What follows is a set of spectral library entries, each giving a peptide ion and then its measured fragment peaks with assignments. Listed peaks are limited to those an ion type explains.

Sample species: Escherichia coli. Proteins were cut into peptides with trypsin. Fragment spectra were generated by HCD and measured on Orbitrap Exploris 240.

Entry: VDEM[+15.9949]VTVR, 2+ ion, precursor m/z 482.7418
102.055 <16> Imm-E; 175.119 <37> y1; 187.108 <42> a2; 215.103 <36> b2; 274.190 <13> y2; 326.136 <5> b3-H2O; 344.147 <13> b3; 375.236 <53> y3;
450.745 <10> precursor-CH4SO++; 474.304 <58> y4; 557.338 <32> y5-CH4SO; 621.340 <30> y5; 686.383 <58> y6-CH4SO; 732.372 <7> y6-H2O; 750.383 <36> y6; 801.411 <100> y7-CH4SO;
847.398 <6> y7-H2O; 865.410 <68> y7
Posterior probability: 0.99

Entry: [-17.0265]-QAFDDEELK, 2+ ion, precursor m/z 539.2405
120.081 <100> Imm-F; 129.102 <12> y1-H2O; 130.086 <12> y1-NH3; 147.114 <13> y1; 155.082 <8> a2; 183.076 <6> b2; 260.197 <13> y2; 374.118 <4> internal DEE;
489.147 <5> internal DDEE; 518.279 <6> y4; 633.310 <16> y5; 730.324 <5> y6-H2O; 748.338 <27> y6; 895.403 <3> y7
Posterior probability: 0.99